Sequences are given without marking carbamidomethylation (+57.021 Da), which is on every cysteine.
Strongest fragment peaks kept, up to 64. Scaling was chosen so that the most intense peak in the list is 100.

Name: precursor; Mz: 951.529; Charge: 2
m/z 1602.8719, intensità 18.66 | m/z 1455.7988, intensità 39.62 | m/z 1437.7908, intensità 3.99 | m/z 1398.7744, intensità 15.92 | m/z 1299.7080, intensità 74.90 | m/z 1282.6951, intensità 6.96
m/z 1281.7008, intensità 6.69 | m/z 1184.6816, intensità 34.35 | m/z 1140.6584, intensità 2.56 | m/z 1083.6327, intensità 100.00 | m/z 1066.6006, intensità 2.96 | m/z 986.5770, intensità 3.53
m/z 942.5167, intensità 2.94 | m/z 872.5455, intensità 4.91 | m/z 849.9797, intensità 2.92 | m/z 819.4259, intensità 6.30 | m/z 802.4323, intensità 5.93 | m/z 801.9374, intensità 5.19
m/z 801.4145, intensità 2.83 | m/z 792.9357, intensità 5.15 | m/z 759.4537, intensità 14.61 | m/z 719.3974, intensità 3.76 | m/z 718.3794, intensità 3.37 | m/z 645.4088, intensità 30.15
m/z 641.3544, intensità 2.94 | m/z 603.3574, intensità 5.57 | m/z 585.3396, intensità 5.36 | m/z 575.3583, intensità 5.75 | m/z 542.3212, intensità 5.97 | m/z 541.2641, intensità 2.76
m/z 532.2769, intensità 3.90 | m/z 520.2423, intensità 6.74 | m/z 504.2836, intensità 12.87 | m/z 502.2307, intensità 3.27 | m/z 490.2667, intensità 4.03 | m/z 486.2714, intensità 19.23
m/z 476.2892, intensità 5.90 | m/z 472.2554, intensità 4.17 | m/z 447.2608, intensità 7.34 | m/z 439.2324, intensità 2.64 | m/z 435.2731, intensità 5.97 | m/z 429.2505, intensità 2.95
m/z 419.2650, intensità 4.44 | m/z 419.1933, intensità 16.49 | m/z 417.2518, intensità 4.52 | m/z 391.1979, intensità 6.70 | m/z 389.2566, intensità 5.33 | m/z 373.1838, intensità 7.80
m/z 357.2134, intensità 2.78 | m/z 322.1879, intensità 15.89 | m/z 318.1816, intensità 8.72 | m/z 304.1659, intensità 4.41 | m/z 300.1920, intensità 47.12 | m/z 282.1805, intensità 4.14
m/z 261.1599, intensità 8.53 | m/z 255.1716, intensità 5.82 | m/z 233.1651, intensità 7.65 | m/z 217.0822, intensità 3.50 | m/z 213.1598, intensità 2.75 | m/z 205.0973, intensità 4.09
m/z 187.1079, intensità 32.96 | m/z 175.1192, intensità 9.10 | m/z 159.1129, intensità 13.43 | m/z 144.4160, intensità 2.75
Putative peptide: SVIFGVDTPNLNPLLFR
Reliability: very high
Runners-up: none found
Mods: none | Chemical formula: C89H140N22O24 | Explained intensity: 92%
Peak annotations: a(2) = 159.1129, y(1) = 175.1192, b(2) = 187.1079, FG internal = 205.0973, VI internal = 213.1598, DT internal = 217.0822, IF-CO internal = 233.1651, IF internal = 261.1599, b(3)-H2O = 282.1805, b(3) = 300.1920, FGV internal = 304.1659, IFG internal = 318.1816, y(2) = 322.1879, VIFG internal = 417.2518, FGVD internal = 419.1933, a(4) = 419.2650, b(4)-H2O = 429.2505, y(3) = 435.2731, PNLN internal = 439.2324, b(4) = 447.2608, a(5) = 476.2892, b(5)-H2O = 486.2714, b(5) = 504.2836, y(9)++ = 542.3212, a(6) = 575.3583, b(6)-H2O = 585.3396, b(6) = 603.3574, y(11)-H2O++ = 641.3544, y(5) = 645.4088, b(7) = 718.3794, y(13)-H2O++ = 719.3974, y(6) = 759.4537, y(14)-H2O++ = 792.9357, b(8)-H2O = 801.4145, y(14)++ = 801.9374, y(14)++ M+1 = 802.4323, b(8) = 819.4259, y(7) = 872.5455, prec-H2O++ = 942.5167, y(8) = 986.5770, y(9)-NH3 = 1066.6006, y(9) = 1083.6327, y(10) = 1184.6816, y(11)-H2O = 1281.7008, y(11)-H2O M+1 = 1282.6951, y(11) = 1299.7080, y(12) = 1398.7744, y(13)-H2O = 1437.7908, y(13) = 1455.7988, y(14) = 1602.8719

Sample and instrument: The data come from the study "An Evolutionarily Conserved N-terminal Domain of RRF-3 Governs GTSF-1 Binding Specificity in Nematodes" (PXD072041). The study covers Caenorhabditis briggsae and Pristionchus pacificus. Recorded for this sample: material: whole animals (gravid adults); genotype: wild type; treatment: IgG control (rabbit IgG); time: adult; extract: immunoprecipitation. The peptides result from digestion with trypsin. Instrument = Q Exactive Plus; fragmentation = HCD.